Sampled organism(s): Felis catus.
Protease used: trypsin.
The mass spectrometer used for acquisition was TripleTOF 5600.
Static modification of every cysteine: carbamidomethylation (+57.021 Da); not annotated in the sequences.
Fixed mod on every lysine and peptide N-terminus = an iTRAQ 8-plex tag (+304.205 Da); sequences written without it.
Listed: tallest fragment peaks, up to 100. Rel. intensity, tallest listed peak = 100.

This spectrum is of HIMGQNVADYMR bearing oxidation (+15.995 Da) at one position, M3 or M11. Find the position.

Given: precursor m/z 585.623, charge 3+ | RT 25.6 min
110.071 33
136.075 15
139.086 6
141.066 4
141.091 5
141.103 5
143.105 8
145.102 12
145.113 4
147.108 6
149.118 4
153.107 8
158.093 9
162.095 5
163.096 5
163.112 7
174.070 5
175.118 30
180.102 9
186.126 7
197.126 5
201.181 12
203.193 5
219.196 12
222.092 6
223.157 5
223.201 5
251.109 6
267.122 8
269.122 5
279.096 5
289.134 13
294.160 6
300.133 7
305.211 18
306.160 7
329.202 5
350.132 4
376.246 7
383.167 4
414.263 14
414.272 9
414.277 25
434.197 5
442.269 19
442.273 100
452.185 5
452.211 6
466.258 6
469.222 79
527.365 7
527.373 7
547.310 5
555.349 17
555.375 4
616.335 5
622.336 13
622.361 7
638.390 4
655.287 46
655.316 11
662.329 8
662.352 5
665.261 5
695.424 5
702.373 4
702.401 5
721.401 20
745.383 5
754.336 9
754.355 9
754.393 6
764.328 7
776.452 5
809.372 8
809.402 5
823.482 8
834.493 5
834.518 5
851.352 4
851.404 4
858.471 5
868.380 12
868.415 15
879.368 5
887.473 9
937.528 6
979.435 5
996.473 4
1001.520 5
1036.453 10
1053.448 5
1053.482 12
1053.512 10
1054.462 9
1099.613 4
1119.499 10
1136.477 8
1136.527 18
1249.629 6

M3, not M11, is consistent with y3 at 469.222, y5 at 655.287 and y7 at 868.415. The location is M3: HIM[Oxidation]GQNVADYMR.

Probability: 0.99
Fragment annotation: 175.118: y1 +R; 306.160: y2 +M; 469.222: y3 +Y; 655.287: y5 +AD; 754.355: y6 +V; 868.415: y7 +N; 996.473: y8 +Q; 1053.482: y9 +G; 442.273: b1 +H; 555.349: b2 +I; 702.401: b3 +M[Oxidation]; 887.473: b5 +GQ; 1001.520: b6 +N; 158.093: y1-NH3; 289.134: y2-NH3; 979.435: y8-NH3; 1036.453: y9-NH3; 414.277: a1; 527.365: a2; 279.096: internal DY; 300.133: internal GQN; 110.071: Imm-H; 136.075: Imm-Y; 305.211: tag ion